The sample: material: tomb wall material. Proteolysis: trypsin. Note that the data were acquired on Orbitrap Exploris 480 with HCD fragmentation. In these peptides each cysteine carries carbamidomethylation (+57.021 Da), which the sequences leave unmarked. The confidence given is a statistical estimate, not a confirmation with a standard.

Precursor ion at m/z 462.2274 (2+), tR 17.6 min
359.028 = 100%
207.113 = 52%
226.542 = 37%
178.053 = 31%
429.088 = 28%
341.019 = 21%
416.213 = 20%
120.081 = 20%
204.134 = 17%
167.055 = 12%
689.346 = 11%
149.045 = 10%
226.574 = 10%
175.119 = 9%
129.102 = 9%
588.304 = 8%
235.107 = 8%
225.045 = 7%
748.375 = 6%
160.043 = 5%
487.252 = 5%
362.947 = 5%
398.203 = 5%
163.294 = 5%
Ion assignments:
ion	m/z
imm. F	120.081
y1-H2O	129.102
y2	204.134
a2	207.113
b2	235.107
y4-H2O	398.203
y4	416.213
y5	487.252
y6	588.304
y7	689.346
Peptide: SFTTAPDGK
Conf.: secure
PTMs: none | Formula: C40H62N10O15 | Theoretical neutral mass: 922.4396 Da | Mass error: +0.7 ppm | Matched intensity: 35% | Backbone bonds with an ion: 5 of 8 | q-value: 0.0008 | Residues whose order the peaks leave open: S1-F2, P6-D7, G8-K9